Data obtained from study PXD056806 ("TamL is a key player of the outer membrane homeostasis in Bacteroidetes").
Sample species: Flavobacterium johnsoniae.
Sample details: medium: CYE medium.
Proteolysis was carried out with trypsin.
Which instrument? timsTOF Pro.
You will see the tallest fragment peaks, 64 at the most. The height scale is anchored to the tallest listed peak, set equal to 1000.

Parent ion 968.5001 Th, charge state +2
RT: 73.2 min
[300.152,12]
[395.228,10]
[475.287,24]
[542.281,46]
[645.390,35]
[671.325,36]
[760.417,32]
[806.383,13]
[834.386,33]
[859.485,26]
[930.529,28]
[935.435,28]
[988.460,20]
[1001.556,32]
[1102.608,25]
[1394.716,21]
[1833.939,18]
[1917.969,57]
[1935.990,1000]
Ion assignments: 1935.990 p; 542.281 b_5; 671.325 b_6; 645.390 y_6; 834.386 b_7; 760.417 y_7; 1001.556 y_10; 930.529 y_9; 935.435 b_8; 859.485 y_8; 1102.608 y_11; 475.287 y_4; 1394.716 y_13; 988.460 b_9-H2O; 300.152 b_3; 395.228 b_4-H2O
ID: TPTIEEYTAAVDGINLTK [confident, 99%]
Molecular formula: C85H138N20O31 | Theoretical neutral mass: 1934.9837 Da | Precursor mass error: +1.0 ppm | Explained intensity: 94% | Bond coverage: 10 of 17 | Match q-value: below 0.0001 | Taxon: Flavobacterium johnsoniae | Precursor neutral mass: 1934.986 Da